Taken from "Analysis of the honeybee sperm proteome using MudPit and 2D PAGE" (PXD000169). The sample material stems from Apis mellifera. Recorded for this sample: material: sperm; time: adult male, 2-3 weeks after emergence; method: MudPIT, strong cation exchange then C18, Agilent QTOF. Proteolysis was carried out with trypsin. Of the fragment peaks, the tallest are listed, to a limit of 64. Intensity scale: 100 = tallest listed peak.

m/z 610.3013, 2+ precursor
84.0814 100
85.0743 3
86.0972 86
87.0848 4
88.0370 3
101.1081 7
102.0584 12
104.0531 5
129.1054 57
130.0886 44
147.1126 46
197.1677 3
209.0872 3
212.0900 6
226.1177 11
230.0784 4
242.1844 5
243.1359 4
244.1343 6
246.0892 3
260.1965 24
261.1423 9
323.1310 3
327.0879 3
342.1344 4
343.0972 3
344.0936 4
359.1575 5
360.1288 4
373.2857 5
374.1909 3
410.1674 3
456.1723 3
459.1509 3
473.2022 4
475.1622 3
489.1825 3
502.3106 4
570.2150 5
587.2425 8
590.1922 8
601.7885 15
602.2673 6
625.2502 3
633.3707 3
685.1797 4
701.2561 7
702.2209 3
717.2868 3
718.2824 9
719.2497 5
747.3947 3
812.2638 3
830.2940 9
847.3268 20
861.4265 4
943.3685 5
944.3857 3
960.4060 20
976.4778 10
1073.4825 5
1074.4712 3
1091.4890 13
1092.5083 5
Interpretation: KDDNNMEIIK, 99%
Theoretical neutral mass: 1218.5914 Da
Intensity explained: 86%
Bonds covered: 9 of 9
From protein: Multiple inositol polyphosphate phosphatase 1 (100578307, A0A7M7G9X0)
Taxon: Apis mellifera
Observed mass: 1218.588 Da
Cleavage: one end was not made by the enzyme
Ion assignments:
y1 +K 147.1126
y2 +I 260.1965
y3 +I 373.2857
y4 +E 502.3106
y5 +M 633.3707
y6 +N 747.3947
y7 +N 861.4265
y8 +D 976.4778
y9 +D 1091.4890
b2 +KD 244.1343
b3 +D 359.1575
b4 +N 473.2022
b5 +N 587.2425
b6 +M 718.2824
b7 +E 847.3268
b8 +I 960.4060
b9 +I 1073.4825
y1-H2O 129.1054
y1-NH3 130.0886
y2-H2O 242.1844
y9-NH3 1074.4712
b2-H2O 226.1177
b3-NH3 342.1344
b4-NH3 456.1723
b5-NH3 570.2150
b6-NH3 701.2561
b7-NH3 830.2940
b8-NH3 943.3685
a1 101.1081
p-NH3++ 601.7885
int DN 230.0784
int EI 243.1359
int NM 246.0892
int NNM 360.1288
int DDNN 459.1509
int DNNM 475.1622
int NNME 489.1825
immonium K-NH3 84.0814
immonium L/I 86.0972
immonium D 88.0370
immonium M 104.0531
b8-NH3 isotope 944.3857
y9 isotope 1092.5083